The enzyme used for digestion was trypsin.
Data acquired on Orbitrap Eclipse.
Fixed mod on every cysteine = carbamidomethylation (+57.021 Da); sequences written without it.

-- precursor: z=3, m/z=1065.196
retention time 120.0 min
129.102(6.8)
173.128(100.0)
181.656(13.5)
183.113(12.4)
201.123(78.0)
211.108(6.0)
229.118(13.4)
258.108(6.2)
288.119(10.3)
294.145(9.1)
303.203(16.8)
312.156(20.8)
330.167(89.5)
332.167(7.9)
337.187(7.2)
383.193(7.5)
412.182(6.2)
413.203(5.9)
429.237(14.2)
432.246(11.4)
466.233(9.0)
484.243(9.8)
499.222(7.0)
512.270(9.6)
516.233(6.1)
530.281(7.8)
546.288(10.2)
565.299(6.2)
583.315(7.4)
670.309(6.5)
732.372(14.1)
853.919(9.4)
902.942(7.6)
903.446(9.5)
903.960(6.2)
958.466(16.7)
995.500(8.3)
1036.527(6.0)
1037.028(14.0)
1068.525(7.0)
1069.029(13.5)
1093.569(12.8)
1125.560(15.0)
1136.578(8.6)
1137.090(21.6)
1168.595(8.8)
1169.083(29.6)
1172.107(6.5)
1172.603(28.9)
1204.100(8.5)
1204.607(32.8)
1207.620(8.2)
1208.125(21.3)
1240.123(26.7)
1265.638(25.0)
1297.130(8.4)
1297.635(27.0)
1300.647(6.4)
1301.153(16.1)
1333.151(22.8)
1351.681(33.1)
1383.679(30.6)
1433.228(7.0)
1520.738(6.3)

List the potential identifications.
TVEVTADAASIM[Oxidation]AIVADIERYPEWNEGVK [very high, 99%]

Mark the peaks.
129.102: y1-H2O
173.128: a2
183.113: b2-H2O
201.123: b2
211.108: internal VE-H2O
229.118: internal VE
258.108: internal ADA
288.119: internal TAD
303.203: y3
312.156: b3-H2O
330.167: b3
332.167: internal IM[Oxidation]A
429.237: b4
432.246: y4
512.270: b5-H2O
530.281: b5
546.288: y5
583.315: b6-H2O
732.372: y6
902.942: y15++
903.446: y15++ isotope
958.466: y8
1036.527: y18-CH4SO++
1037.028: b20++
1068.525: y18++
1069.029: y18++ isotope
1136.578: y20-CH4SO++
1137.090: y20-CH4SO++ isotope
1168.595: y20++
1172.107: y21-CH4SO++
1204.100: y21++
1297.130: y23++

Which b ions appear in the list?
b2, b3, b4, b5 and b20.

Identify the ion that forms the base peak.
The annotation at m/z 173.128 is a2, which stands for the first 2 residues (TV), charge 1+, minus CO.